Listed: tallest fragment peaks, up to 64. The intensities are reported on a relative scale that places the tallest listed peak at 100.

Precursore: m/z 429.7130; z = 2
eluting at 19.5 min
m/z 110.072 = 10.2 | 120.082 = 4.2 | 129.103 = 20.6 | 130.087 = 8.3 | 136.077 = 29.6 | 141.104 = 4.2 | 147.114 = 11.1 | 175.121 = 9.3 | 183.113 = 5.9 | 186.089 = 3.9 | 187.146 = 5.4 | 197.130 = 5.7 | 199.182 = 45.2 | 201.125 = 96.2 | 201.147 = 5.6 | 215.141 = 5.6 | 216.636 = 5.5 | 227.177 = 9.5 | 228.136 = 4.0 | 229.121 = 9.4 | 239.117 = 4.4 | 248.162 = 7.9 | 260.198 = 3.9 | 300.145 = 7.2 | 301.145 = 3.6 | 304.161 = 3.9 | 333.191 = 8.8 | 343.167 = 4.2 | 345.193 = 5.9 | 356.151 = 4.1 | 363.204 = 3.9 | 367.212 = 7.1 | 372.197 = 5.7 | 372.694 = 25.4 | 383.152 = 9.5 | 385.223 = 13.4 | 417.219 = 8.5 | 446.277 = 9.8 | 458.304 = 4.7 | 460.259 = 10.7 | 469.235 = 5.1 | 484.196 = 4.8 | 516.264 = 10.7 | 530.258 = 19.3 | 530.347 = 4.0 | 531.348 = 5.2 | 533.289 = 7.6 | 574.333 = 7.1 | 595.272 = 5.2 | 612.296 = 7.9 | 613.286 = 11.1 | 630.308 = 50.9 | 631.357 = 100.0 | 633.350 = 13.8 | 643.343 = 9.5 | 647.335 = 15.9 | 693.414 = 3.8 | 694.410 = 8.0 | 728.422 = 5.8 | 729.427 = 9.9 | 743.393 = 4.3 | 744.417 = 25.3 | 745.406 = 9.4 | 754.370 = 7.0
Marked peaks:
* 147.114 = y1 +K
* 248.162 = y2 +T
* 385.223 = y3 +H
* 516.264 = y4 +M
* 630.308 = y5 +N
* 743.393 = y6 +L
* 372.197 = y6^2
* 229.121 = b2 +DL
* 343.167 = b3 +N
* 129.103 = y1-H2O
* 130.087 = y1-NH3
* 367.212 = y3-H2O
* 612.296 = y5-H2O
* 613.286 = y5-NH3
* 201.125 = a2
* 383.152 = NMH internal
* 110.072 = imm H
Shortlist:
- DLNMHTK - 0.99
Modified residues: none
Calculated monoisotopic mass: 857.4065 Da
Error: +5.7 ppm
Protein match: (Fe-S)-binding protein (C3Y92_01880, A0A4P6HGJ0)
Residues: 417-423
Measured neutral mass: 857.411 Da
Specificity: one end was not made by the enzyme

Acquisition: Sample conditions: material: cells; genotype: wild type; treatment: electron donor: methanol; dose: 20 mM; medium: sulfate basal medium with cobalt and vitamin B12; time: mid-exponential phase. Enzyme used for proteolysis: trypsin. The peptide ions were fragmented by HCD; the mass spectrometer was Orbitrap Exploris 480.